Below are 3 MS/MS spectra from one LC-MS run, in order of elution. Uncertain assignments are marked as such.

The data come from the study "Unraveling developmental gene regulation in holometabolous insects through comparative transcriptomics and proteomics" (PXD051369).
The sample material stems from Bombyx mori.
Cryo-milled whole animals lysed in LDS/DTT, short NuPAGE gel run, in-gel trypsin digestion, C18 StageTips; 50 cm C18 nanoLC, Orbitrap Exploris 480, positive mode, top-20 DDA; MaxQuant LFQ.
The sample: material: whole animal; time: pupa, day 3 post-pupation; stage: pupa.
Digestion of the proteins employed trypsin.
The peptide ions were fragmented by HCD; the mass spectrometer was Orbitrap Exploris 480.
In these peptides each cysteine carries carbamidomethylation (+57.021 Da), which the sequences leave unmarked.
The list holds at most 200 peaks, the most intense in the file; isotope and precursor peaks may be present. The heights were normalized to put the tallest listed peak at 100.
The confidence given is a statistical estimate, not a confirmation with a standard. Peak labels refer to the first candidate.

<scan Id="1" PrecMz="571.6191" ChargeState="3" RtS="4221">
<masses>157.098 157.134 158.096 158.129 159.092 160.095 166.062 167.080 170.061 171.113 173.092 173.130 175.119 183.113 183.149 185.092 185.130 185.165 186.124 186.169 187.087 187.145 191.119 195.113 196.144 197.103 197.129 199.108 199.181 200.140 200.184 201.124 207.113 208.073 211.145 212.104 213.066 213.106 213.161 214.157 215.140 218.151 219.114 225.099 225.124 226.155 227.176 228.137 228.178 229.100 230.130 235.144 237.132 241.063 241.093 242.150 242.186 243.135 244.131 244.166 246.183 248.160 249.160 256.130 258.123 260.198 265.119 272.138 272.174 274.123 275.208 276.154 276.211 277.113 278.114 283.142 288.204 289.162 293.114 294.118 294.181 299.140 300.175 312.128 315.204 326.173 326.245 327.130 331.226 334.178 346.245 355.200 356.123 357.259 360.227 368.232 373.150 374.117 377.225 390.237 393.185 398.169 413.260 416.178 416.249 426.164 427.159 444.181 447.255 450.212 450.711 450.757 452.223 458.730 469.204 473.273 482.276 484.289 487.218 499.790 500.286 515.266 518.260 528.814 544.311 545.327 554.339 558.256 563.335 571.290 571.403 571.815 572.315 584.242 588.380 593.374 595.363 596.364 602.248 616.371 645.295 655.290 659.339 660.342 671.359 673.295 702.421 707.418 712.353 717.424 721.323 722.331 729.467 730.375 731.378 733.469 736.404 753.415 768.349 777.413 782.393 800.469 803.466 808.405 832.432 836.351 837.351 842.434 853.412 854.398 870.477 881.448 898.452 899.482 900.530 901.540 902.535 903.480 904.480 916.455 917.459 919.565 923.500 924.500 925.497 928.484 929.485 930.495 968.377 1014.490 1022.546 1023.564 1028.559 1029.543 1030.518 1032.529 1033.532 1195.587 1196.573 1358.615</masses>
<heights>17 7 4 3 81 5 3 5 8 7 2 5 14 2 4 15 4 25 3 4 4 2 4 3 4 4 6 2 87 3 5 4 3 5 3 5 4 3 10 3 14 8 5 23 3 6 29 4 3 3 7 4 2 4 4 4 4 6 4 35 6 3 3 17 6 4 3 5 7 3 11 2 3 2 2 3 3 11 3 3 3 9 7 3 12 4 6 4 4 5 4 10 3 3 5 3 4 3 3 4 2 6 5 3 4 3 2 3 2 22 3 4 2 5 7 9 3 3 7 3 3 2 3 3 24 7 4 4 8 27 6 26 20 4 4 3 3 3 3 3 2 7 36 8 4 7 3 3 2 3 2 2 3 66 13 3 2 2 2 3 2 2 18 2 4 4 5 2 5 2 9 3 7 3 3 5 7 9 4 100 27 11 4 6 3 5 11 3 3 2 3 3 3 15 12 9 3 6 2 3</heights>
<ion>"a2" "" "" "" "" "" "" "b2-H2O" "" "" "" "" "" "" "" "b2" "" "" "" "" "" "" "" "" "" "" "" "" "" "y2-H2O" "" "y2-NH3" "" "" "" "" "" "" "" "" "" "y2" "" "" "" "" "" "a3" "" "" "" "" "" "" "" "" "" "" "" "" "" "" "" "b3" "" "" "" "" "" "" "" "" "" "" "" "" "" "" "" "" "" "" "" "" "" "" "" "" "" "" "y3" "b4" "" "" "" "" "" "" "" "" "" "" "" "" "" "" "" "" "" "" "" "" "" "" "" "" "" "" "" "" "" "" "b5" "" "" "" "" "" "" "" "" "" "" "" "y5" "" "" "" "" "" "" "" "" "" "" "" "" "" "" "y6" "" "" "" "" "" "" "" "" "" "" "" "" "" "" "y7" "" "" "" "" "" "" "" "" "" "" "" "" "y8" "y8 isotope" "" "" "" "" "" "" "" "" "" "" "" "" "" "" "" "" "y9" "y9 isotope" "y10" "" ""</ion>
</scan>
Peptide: (ac)-AAAVYYEADEELKAK (0.40)
Observed mass: 1711.835 Da

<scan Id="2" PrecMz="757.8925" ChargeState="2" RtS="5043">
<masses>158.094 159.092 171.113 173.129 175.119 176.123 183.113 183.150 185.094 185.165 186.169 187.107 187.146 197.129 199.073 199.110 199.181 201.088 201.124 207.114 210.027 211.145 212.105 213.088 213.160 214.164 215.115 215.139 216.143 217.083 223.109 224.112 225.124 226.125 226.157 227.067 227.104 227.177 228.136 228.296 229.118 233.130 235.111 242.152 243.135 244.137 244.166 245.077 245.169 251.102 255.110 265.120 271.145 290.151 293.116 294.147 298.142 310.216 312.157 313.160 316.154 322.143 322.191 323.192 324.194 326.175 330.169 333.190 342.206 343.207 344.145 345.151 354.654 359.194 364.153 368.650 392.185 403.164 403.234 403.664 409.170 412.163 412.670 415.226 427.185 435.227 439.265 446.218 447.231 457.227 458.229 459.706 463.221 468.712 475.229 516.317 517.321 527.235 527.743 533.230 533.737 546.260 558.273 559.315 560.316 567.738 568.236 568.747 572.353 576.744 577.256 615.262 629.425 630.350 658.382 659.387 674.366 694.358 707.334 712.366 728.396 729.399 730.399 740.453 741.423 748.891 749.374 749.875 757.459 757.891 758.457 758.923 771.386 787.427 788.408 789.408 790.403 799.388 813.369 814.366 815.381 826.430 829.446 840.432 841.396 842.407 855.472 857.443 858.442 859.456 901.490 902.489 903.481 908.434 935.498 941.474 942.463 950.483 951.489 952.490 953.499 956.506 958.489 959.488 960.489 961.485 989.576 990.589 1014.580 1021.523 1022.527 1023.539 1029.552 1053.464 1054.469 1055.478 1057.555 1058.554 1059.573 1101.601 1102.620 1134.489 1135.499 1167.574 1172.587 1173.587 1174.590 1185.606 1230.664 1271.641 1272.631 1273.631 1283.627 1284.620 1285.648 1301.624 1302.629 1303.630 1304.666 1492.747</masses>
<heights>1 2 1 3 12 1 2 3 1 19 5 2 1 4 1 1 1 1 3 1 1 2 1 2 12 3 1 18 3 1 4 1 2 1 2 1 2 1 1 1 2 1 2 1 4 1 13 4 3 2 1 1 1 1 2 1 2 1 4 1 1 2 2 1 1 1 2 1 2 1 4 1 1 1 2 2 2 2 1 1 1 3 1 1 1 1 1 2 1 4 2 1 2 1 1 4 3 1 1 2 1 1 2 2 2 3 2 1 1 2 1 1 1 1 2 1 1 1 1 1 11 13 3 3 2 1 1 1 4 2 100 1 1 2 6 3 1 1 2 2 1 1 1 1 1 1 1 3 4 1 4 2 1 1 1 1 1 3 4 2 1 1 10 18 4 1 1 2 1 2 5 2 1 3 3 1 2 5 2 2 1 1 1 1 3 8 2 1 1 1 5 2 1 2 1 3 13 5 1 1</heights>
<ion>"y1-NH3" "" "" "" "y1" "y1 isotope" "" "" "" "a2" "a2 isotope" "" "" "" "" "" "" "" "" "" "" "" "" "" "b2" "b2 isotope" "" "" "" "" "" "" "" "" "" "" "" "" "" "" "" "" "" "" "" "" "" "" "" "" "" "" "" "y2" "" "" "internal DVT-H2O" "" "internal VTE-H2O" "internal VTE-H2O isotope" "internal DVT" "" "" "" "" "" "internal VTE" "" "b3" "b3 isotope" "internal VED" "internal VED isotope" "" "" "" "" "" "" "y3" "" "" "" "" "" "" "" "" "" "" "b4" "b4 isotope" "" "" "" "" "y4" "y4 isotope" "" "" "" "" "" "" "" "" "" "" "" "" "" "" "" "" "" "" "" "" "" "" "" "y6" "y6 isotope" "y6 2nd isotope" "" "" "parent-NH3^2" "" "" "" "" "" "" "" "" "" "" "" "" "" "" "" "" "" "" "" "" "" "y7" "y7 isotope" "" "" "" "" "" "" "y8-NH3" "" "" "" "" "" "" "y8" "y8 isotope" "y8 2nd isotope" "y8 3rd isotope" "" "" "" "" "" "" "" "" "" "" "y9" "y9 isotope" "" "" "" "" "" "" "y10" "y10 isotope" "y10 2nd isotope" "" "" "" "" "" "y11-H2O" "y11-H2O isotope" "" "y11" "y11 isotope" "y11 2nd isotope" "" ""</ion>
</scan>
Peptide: LVEDVTEPDLLDR as its M+1 isotope (0.99)
Formula: C65H108N16O25
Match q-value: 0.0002
Protein: Carboxypeptidase B (101745363, U3LUX2)
Position in protein: 198-210
Species: Bombyx mori
Observed mass: 1513.770 Da (M+1 peak)

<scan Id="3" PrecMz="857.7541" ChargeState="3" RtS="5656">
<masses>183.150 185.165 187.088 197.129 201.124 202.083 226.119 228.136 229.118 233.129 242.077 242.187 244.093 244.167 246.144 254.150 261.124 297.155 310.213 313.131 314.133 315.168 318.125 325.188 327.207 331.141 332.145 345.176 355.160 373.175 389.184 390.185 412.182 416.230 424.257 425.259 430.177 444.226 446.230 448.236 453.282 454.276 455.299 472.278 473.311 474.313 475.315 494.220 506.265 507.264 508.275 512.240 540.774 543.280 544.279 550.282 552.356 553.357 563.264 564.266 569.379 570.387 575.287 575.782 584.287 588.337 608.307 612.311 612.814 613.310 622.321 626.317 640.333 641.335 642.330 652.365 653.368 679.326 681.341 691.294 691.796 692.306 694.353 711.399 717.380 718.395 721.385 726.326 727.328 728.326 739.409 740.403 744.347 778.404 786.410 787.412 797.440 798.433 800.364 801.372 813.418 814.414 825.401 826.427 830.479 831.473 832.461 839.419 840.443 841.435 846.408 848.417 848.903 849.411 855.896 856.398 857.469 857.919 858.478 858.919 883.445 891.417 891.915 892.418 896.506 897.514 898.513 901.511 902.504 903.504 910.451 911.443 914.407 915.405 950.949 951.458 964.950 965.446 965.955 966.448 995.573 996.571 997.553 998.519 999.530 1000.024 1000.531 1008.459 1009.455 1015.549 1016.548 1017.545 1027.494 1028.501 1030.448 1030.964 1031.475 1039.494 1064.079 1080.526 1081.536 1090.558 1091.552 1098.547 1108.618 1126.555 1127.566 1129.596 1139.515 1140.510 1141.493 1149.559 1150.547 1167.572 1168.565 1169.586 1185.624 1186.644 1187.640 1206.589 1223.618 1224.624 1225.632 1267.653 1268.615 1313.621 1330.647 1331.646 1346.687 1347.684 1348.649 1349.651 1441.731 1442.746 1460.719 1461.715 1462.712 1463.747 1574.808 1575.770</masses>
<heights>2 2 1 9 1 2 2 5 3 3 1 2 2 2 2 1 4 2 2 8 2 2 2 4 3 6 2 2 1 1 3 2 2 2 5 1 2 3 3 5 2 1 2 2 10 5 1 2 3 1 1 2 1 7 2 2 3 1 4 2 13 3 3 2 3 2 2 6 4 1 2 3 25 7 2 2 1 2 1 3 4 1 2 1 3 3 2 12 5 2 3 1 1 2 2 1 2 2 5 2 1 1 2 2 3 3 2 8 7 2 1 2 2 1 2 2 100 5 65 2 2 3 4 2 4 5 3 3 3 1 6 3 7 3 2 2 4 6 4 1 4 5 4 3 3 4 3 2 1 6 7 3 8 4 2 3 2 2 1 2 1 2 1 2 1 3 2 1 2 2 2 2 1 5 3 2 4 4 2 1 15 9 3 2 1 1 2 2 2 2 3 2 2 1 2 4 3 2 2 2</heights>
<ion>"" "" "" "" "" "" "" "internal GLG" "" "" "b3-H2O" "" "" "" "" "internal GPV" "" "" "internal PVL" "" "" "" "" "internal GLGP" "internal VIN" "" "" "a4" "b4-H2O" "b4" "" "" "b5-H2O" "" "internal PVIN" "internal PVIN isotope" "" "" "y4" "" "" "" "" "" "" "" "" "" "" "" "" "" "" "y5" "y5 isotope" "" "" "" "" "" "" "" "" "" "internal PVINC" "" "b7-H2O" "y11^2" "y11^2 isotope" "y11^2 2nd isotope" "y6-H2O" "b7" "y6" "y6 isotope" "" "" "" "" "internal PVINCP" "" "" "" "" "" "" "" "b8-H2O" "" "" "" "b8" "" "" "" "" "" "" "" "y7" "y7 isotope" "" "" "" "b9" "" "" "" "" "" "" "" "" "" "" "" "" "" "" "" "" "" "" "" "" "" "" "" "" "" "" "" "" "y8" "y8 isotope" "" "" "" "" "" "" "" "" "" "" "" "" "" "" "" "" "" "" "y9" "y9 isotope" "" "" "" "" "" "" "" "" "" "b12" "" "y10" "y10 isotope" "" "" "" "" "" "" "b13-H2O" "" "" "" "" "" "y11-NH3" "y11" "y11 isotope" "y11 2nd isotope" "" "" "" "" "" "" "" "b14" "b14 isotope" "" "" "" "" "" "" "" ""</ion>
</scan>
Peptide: SN(deam)GLGPVLSGNTSYPVINCPPPSDK (0.65)
Observed mass: 2570.240 Da